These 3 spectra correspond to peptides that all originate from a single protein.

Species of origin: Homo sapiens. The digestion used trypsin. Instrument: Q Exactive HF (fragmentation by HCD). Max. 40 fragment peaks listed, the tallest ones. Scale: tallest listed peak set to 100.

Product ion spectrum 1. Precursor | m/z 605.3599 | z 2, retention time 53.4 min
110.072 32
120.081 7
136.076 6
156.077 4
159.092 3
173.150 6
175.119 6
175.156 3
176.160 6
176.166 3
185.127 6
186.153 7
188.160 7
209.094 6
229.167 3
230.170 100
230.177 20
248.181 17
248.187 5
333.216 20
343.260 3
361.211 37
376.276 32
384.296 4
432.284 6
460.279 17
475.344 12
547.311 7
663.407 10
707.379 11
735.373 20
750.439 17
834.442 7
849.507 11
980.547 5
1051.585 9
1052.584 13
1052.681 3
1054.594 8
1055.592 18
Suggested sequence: (+229.16)-MVSGMVK(+229.16) (secure, 98%)
Matched peaks: {"376.276": "y1", "475.344": "y2", "663.407": "y4", "750.439": "y5", "849.507": "y6", "361.211": "b1", "460.279": "b2", "547.311": "b3", "735.373": "b5", "834.442": "b6", "333.216": "a1", "432.284": "a2", "707.379": "a5", "230.170": "intact tag"}

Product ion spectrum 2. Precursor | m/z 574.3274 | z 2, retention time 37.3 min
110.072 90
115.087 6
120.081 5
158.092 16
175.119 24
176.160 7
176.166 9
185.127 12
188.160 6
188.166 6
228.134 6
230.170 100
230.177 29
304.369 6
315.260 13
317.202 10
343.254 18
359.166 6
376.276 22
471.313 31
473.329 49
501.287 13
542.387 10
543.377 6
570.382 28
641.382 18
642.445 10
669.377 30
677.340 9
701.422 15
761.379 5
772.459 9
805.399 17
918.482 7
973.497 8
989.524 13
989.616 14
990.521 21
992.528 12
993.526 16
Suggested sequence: (+229.16)-LQVMANSR (secure, 99%)
Matched peaks: {"175.119": "y1", "677.340": "y6", "805.399": "y7", "343.254": "b1", "471.313": "b2", "570.382": "b3", "701.422": "b4", "772.459": "b5", "158.092": "y1-NH3", "359.166": "y3-NH3", "315.260": "a1", "542.387": "a3", "230.170": "intact tag"}

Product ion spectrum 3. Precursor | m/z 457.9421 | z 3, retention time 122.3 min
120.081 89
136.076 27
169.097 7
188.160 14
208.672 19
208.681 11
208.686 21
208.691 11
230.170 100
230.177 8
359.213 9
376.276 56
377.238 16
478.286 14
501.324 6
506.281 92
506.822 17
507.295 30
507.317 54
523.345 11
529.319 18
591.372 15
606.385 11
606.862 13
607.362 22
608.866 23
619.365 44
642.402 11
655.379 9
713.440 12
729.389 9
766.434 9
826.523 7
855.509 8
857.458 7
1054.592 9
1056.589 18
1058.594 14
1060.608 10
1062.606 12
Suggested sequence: (+229.16)-FELFVMK(+229.16) (secure, 99%)
Matched peaks: {"376.276": "y1", "507.317": "y2", "606.385": "y3", "377.238": "b1", "506.281": "b2", "619.365": "b3", "766.434": "b4", "478.286": "a2", "591.372": "a3", "120.081": "Imm-F", "230.170": "intact tag"}

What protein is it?
Lysine--tRNA ligase (KARS1, Q15046).

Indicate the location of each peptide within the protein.
LQVMANSR (154-161), MVSGMVK (357-363), FELFVMK (486-492).

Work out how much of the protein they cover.
4%, that is 22 of 597 residues.